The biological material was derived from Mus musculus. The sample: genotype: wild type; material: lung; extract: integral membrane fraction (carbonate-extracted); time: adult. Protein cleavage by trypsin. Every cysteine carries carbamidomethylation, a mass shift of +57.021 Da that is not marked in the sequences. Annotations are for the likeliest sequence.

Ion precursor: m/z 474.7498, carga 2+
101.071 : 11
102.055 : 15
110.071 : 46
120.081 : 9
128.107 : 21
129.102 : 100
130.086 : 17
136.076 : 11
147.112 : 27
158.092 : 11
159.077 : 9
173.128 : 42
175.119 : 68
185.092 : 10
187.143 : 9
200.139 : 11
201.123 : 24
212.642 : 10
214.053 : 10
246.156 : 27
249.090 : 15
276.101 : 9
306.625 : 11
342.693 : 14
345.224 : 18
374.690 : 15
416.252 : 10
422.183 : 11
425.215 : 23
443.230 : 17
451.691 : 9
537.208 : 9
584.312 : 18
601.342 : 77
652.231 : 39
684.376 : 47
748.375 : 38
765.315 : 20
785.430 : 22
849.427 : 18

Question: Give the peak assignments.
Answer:
- 175.12: y1 +R
- 246.16: y2 +A
- 345.22: y3 +V
- 601.34: y5 +QQ
- 748.38: y6 +M(+15.99)
- 374.69: y6++
- 849.43: y7 +T
- 425.22: y7++
- 201.12: b2 +VT
- 158.09: y1-NH3
- 584.31: y5-NH3
- 684.38: y6-CH4SO
- 342.69: y6-CH4SO++
- 785.43: y7-CH4SO
- 173.13: a2
- 249.09: internal TM(+15.99)
- 276.10: internal M(+15.99)Q
- 101.07: Q immonium

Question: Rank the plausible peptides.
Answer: VTM(+15.99)QQVAR [0.99]
Probably mixed in: KEDM(+15.99)HLDDCSR [z=3] - y3 422.18, y4 537.21, y5 652.23, y6 765.32